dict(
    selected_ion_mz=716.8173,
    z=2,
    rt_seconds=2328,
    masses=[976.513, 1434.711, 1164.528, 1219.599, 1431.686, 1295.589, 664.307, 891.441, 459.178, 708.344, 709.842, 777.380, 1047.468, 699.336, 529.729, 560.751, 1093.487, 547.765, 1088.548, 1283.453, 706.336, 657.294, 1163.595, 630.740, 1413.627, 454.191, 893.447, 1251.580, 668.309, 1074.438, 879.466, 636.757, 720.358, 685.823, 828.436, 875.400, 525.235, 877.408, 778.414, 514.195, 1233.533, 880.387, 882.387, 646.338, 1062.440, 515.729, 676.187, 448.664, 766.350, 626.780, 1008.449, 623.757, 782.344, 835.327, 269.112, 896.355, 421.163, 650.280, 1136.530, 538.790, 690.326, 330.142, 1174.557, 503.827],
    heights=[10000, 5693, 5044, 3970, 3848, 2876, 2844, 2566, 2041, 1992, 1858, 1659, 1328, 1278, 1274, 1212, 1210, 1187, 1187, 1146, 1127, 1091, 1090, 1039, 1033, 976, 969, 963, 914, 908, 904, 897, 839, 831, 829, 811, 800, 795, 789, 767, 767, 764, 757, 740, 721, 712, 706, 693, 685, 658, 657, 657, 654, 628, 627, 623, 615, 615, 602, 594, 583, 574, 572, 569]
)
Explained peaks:
269.112 y(2) +SY
664.307 b(5)
777.380 b(6) +L
891.441 b(7) +N
1093.487 b(9) +DS
1164.528 b(10) +A
1251.580 b(11) +S
1233.533 b(11)-H2O
1136.530 a(10)
Peptide call: SREYQLNDSASY
Match confidence: 0.99
Modified residues: none
Share of listed intensity explained: 18%
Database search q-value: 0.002
Protein's organism: Homo sapiens
Precursor neutral mass: 1431.620 Da
Termini: one end was not made by the enzyme
Stretches of unproven order: S1-Q5, D8-S9

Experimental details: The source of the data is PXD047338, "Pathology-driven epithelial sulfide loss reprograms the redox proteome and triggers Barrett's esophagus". Sample organism: Homo sapiens. Conditions of this sample: material: esophageal biopsy. Proteolysis: trypsin. Source instrument: timsTOF Pro 2.